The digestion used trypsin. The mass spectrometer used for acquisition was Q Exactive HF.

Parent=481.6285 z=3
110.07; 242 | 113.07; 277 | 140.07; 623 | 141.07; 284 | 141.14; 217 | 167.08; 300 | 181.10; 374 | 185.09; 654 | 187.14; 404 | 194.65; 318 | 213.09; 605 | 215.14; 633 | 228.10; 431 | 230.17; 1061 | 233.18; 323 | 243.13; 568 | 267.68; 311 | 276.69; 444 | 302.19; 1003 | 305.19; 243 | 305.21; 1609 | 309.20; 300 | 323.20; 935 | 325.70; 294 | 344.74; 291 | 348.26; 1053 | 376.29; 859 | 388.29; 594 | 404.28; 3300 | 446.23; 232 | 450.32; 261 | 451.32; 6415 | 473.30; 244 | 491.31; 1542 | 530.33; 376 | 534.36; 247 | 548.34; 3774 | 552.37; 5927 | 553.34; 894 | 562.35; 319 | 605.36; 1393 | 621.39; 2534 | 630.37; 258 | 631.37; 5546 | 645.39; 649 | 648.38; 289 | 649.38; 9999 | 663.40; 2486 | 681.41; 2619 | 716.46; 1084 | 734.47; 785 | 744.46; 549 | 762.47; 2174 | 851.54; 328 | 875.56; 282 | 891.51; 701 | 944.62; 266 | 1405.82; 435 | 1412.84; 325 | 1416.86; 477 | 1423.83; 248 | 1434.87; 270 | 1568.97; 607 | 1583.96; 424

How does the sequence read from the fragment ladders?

Precursor m/z 481.6285, charge 3+, neutral mass 1441.864 Da.

y series, read from the C-terminus, beginning at water plus a proton (19.018):
y1 451.32: +432.30 = K(+304.21)
y2 552.37: +101.05 = T
y3 681.41: +129.04 = E
End of the y ladder to MH+: 761.46 = a gap that this step does not resolve

b ladder, starting at 1.007 for a proton, read from the N-terminus:
b1 404.28: +403.27 = V with the terminal +304.21
b2 491.31: +87.03 = S
b3 548.34: +57.03 = G
b4 649.38: +101.04 = T
b5 762.47: +113.09 = L/I
b6 891.51: +129.04 = E
Last b ion to MH+ minus water: 533.35 = a gap (could be K(+304.21) + T, in either order)

We match the spectrum to [TMTpro]-VSGTLETK[TMTpro], calculated mass 1441.864 Da. The mass differences alone cannot distinguish L from I.

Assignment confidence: firm
Peak identities:
  187.14 int. TL-CO
  215.14 int. TL
  243.13 int. LE
  267.68 y2-H2O^2
  276.69 y2^2
  305.21 cleaved tag
  376.29 a1
  404.28 b1
  451.32 y1
  473.30 b2-H2O
  491.31 b2
  530.33 b3-H2O
  534.36 y2-H2O
  548.34 b3
  552.37 y2
  621.39 a4
  631.37 b4-H2O
  649.38 b4
  663.40 y3-H2O
  681.41 y3
  734.47 a5
  744.46 b5-H2O
  762.47 b5
  891.51 b6